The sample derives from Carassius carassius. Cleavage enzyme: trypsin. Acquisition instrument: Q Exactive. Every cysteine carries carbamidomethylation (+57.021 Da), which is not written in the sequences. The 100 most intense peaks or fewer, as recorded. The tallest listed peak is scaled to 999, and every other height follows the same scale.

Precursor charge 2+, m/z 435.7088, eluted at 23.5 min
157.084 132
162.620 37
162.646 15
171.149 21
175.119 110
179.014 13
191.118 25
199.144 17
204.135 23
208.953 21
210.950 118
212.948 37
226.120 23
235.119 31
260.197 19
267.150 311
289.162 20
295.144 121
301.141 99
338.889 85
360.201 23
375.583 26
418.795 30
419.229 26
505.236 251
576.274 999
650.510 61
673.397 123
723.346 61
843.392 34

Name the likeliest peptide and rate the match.
FFAGGSER (95%)

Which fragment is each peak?
175.119 y(1) | 267.150 a(2) | 295.144 b(2) | 505.236 y(5) | 576.274 y(6) | 723.346 y(7)

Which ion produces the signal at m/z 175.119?
m/z 175.119, ion y(1), the last residue (R), charge 1+.

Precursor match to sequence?
Using the theoretical m/z of 435.7089, one obtains an error of -0.1 ppm.

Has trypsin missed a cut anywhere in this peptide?
Missed sites: 0.

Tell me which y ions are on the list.
y1, y5, y6 and y7.